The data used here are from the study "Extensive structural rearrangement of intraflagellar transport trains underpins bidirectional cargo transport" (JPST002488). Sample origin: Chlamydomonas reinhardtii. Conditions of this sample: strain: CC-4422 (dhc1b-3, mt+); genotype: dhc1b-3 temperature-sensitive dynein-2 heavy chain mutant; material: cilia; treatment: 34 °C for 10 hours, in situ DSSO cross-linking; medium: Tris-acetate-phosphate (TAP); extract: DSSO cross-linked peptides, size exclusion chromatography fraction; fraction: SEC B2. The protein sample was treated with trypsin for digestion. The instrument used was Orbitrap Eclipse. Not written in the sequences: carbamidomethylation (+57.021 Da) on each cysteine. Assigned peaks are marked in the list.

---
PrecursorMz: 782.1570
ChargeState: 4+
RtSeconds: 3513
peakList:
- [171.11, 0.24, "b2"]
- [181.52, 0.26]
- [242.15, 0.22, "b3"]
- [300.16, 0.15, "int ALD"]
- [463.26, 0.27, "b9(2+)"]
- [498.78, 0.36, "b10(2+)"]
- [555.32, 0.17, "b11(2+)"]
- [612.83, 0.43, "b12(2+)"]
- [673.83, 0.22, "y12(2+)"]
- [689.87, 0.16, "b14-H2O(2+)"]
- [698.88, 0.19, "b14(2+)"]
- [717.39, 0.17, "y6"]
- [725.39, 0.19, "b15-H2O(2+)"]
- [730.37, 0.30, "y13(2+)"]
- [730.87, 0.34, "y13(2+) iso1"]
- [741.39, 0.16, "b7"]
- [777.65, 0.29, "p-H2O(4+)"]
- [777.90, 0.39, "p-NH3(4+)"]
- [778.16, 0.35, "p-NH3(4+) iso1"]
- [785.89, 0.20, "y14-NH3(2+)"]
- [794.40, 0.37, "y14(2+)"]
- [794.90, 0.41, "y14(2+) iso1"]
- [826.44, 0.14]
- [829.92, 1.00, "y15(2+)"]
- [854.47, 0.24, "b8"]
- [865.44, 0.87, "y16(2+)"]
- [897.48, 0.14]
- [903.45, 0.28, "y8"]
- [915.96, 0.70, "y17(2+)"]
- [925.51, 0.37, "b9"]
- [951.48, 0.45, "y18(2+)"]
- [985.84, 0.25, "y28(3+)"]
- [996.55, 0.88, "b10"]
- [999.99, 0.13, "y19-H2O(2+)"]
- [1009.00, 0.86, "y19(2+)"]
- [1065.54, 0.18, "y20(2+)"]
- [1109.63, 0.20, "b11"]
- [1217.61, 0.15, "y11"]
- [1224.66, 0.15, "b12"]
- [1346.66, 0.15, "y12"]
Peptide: VAAVDREIAALDATAAQLESNIADKDDALR (confidence 0.99)
Molecular formula: C131H221N39O49 | Mass error: -0.4 ppm | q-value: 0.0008 | Protein's organism: Chlamydomonas reinhardtii | Neutral mass: 3124.599 Da | Order not fixed by the main ion series: V1-A2, V4-E7, S20-I22, A23-D24, K25-R30